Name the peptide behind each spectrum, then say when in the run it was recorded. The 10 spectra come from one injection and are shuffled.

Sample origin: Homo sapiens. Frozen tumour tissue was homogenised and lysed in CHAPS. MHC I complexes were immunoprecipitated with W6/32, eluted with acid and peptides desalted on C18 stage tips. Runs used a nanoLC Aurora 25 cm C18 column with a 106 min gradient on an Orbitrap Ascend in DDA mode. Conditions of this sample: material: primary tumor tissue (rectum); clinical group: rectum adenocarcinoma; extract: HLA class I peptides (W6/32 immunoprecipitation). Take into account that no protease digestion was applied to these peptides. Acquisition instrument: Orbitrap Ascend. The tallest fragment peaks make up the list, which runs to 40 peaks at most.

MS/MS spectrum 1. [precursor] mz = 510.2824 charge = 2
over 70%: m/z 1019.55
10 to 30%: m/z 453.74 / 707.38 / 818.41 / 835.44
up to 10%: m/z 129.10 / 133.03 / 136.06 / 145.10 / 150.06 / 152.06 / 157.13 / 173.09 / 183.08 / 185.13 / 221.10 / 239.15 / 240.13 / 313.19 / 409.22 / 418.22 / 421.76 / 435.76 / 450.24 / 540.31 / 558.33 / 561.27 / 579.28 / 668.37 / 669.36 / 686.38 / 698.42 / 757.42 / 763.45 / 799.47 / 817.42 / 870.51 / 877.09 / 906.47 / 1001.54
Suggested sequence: LAQKEKTAM (0.99)
Explained peaks:
- 145.10: int(TA-CO)
- 150.06: y1
- 157.13: a2
- 173.09: int(TA)
- 185.13: b2
- 221.10: y2
- 313.19: b3
- 409.22: y7-H2O^2
- 418.22: y7^2
- 435.76: b8^2
- 450.24: y4
- 453.74: y8^2
- 561.27: y5-H2O
- 579.28: y5
- 698.42: b6
- 707.38: y6
- 799.47: b7
- 817.42: y7-H2O
- 818.41: y7-NH3
- 835.44: y7
- 870.51: b8
- 906.47: y8
- 1019.55: precursor
Recorded at 13.8 min

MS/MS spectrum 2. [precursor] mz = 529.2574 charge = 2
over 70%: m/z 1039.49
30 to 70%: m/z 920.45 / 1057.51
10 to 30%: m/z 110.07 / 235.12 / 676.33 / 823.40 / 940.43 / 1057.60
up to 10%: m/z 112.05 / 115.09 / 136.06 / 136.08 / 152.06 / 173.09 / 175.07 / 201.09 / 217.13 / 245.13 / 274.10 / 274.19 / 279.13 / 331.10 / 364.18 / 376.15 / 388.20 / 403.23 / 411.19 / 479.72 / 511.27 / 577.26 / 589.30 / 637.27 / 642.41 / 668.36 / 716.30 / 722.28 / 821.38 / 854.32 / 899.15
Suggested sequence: HPFSGEERV (0.99)
Explained peaks:
- 110.07: Imm-H
- 217.13: int(PF-CO)
- 235.12: b2
- 245.13: int(PF)
- 274.10: int(SGE)
- 274.19: y2
- 364.18: b3-H2O
- 403.23: y3
- 589.30: y5
- 637.27: b6-H2O
- 676.33: y6
- 823.40: y7
- 920.45: y8
- 940.43: b8
Recorded at 33.0 min

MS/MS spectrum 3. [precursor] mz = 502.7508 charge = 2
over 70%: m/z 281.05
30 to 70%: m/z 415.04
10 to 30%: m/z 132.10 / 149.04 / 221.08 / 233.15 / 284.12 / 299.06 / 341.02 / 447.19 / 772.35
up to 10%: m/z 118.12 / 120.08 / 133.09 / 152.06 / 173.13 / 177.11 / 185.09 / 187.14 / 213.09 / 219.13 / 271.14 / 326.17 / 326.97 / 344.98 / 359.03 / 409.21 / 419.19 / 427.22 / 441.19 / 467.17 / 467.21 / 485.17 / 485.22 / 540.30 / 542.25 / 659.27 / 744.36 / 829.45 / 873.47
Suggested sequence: DPAYPDITL (0.99)
Explained peaks:
- 132.10: y1
- 185.09: a2
- 213.09: b2
- 233.15: y2
- 284.12: b3
- 326.17: int(PDI)
- 419.19: a4
- 427.22: int(PDIT)
- 447.19: b4
- 540.30: y5-H2O
- 659.27: b6
- 744.36: a7
- 772.35: b7
Recorded at 95.2 min

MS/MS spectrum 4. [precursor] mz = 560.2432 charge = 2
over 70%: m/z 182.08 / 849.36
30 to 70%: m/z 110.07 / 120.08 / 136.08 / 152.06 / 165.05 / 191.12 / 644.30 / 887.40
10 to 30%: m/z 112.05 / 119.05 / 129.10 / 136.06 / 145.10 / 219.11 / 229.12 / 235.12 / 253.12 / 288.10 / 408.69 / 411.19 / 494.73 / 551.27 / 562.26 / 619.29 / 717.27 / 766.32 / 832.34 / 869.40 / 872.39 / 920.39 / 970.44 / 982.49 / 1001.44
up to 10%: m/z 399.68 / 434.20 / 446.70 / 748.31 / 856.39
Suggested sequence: FASQQGM[Oxidation]TAY (0.99)
Explained peaks:
- 120.08: Imm-F
- 136.08: Imm-Y
- 182.08: y1
- 191.12: a2
- 219.11: b2
- 253.12: y2
- 434.20: b4
- 562.26: b5
- 619.29: b6
- 748.31: b7-H2O
- 766.32: b7
- 849.36: b8-H2O
- 920.39: b9-H2O
Recorded at 39.5 min

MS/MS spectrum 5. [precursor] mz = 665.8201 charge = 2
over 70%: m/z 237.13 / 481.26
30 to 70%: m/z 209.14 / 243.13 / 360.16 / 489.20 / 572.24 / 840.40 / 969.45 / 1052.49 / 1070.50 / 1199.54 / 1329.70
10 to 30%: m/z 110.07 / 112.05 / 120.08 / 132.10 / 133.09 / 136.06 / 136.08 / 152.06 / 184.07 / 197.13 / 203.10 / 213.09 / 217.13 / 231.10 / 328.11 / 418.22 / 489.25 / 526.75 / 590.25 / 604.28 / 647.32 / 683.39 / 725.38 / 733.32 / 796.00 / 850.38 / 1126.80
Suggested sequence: HVPFPFDETEL (0.99)
Explained peaks:
- 110.07: Imm-H
- 120.08: Imm-F
- 132.10: y1
- 197.13: int(VP)
- 203.10: int(ET-CO)
- 209.14: a2
- 213.09: int(ET-H2O)
- 231.10: int(ET)
- 237.13: b2
- 243.13: y2-H2O
- 360.16: int(PFD)
- 481.26: b4
- 489.20: int(PFDE)
- 489.25: int(PFPF)
- 526.75: b9-H2O^2
- 590.25: int(PFDET)
- 604.28: int(PFPFD)
- 725.38: b6
- 733.32: int(PFPFDE)
- 840.40: b7
- 850.38: y7
- 969.45: b8
- 1052.49: b9-H2O
- 1070.50: b9
- 1199.54: b10
Recorded at 107.6 min

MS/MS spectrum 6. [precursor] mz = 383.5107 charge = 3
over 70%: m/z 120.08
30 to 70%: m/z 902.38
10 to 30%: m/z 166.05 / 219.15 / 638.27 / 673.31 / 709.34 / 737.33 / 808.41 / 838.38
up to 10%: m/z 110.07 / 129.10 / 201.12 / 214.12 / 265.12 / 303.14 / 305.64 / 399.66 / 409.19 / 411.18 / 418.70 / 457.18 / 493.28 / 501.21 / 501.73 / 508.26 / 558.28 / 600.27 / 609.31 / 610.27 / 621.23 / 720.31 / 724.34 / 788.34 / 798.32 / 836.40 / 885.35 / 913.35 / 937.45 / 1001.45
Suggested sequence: FVNDDRHVM[Oxidation] (0.99)
Explained peaks:
- 110.07: Imm-H
- 120.08: Imm-F
- 166.05: y1
- 201.12: y2-CH4SO
- 214.12: int(VN)
- 219.15: a2
- 265.12: y2
- 409.19: int(DRH)
- 501.21: int(NDDR)
- 508.26: int(DRHV)
- 558.28: y4
- 609.31: y5-CH4SO
- 673.31: y5
- 724.34: y6-CH4SO
- 788.34: y6
- 838.38: y7-CH4SO
- 885.35: y7-NH3
- 902.38: y7
- 937.45: y8-CH4SO
- 1001.45: y8
Recorded at 20.6 min

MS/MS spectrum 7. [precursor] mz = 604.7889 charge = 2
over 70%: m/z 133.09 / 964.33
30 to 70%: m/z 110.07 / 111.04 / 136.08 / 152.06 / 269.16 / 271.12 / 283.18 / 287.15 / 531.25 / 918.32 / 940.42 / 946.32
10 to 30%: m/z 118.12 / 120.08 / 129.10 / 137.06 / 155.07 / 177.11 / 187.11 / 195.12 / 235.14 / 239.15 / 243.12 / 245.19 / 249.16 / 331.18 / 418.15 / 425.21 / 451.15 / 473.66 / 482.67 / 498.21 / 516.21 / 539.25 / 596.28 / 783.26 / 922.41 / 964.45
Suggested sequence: FPDHVDTQHL (0.99)
Explained peaks:
- 110.07: Imm-H
- 120.08: Imm-F
- 269.16: y2
- 425.21: y7^2
- 531.25: y9^2
- 539.25: b9^2
- 596.28: b5
- 922.41: b8-H2O
- 940.42: b8
- 964.45: y8
Recorded at 56.0 min

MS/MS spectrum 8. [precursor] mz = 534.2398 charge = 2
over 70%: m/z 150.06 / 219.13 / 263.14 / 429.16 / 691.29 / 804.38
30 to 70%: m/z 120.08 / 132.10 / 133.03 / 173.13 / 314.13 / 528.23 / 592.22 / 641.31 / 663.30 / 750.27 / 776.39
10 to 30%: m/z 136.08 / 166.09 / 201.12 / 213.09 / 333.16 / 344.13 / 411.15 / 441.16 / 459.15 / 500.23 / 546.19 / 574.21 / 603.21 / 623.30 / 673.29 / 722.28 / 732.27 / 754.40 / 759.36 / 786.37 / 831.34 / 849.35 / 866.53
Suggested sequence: SPMDDGFVSL (0.99)
Explained peaks:
- 120.08: Imm-F
- 132.10: y1
- 201.12: y2-H2O
- 219.13: y2
- 344.13: int(PMD)
- 459.15: int(PMDD)
- 546.19: b5
- 603.21: b6
- 722.28: a7
- 732.27: b7-H2O
- 750.27: b7
- 831.34: b8-H2O
- 849.35: b8
Recorded at 99.3 min

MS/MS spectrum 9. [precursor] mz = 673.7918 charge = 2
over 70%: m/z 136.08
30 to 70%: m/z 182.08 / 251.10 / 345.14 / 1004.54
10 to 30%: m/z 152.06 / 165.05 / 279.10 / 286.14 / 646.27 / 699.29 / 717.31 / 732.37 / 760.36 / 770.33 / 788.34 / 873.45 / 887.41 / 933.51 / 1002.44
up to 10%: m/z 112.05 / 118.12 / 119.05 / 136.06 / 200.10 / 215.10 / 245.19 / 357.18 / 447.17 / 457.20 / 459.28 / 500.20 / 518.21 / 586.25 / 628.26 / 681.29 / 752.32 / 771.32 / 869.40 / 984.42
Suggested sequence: TTEDAQAAVDYY (0.99)
Explained peaks:
- 136.08: Imm-Y
- 182.08: y1
- 200.10: int(AQ)
- 215.10: int(VD)
- 251.10: int(DY-CO)
- 279.10: int(DY)
- 286.14: int(AVD)
- 345.14: y2
- 357.18: int(AAVD)
- 447.17: b4
- 500.20: b5-H2O
- 518.21: b5
- 628.26: b6-H2O
- 646.27: b6
- 699.29: b7-H2O
- 717.31: b7
- 770.33: b8-H2O
- 788.34: b8
- 869.40: b9-H2O
- 887.41: b9
- 984.42: b10-H2O
- 1002.44: b10
Recorded at 62.6 min

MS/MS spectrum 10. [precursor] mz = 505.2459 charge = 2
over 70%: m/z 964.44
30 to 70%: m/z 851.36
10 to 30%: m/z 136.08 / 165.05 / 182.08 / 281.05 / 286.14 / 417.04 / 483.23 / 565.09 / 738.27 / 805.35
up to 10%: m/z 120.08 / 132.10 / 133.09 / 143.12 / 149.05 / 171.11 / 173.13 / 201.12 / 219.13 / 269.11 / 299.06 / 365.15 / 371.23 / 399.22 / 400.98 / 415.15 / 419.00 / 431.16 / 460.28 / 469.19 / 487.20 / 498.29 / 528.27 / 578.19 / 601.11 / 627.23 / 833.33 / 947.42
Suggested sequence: VADLVENSY (0.99)
Explained peaks:
- 136.08: Imm-Y
- 143.12: a2
- 171.11: b2
- 182.08: y1
- 269.11: y2
- 286.14: b3
- 365.15: y3-H2O
- 371.23: a4
- 399.22: b4
- 498.29: b5
Recorded at 61.2 min